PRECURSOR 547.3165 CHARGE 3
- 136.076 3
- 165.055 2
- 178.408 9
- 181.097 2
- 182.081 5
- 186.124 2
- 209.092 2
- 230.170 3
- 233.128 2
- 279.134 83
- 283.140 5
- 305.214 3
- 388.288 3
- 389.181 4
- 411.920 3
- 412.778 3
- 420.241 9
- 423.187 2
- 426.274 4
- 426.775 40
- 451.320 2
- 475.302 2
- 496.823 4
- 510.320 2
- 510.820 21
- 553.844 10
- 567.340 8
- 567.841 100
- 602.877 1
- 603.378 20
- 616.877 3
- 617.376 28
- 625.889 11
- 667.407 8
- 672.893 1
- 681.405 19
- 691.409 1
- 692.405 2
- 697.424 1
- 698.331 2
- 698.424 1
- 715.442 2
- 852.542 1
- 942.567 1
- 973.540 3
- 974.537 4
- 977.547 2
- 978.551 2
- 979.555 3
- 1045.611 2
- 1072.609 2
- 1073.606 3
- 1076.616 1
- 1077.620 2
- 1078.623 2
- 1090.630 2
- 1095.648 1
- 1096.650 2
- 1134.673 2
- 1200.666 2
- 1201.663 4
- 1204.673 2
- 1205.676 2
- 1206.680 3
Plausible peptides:
#1 [+304.2071]-DK[+304.2071]PANVQPY [secure]
Mods: a TMTpro tag on the N-terminus and a TMTpro tag on K2
Mass error: +3.1 ppm
Intensity explained: 67%
Bonds covered: 8 of 8
Protein: Cytoplasmic FMR1-interacting protein 2 (CYFIP2, Q96F07)
Location: 902-910
Protein's organism: Homo sapiens
Observed mass: 1638.928 Da
Termini: one end was not made by the enzyme
Marked peaks:
182.081,y1+
279.134,y2+
420.241,b1+
852.542,b2+
426.775,b2++
475.302,b3++
510.820,b4++
1134.673,b5+
567.841,b5++
617.376,b6++
681.405,b7++
389.181,y3-H2O+
672.893,b7-NH3++
283.140,internal PAN
715.442,internal K[+304.2071]PAN
136.076,immonium Y
305.214,cleaved tag

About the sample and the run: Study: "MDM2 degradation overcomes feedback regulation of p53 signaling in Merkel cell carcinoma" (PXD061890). Source organism: Homo sapiens. Digestion was done with trypsin. These are HCD spectra acquired on Orbitrap Fusion Lumos.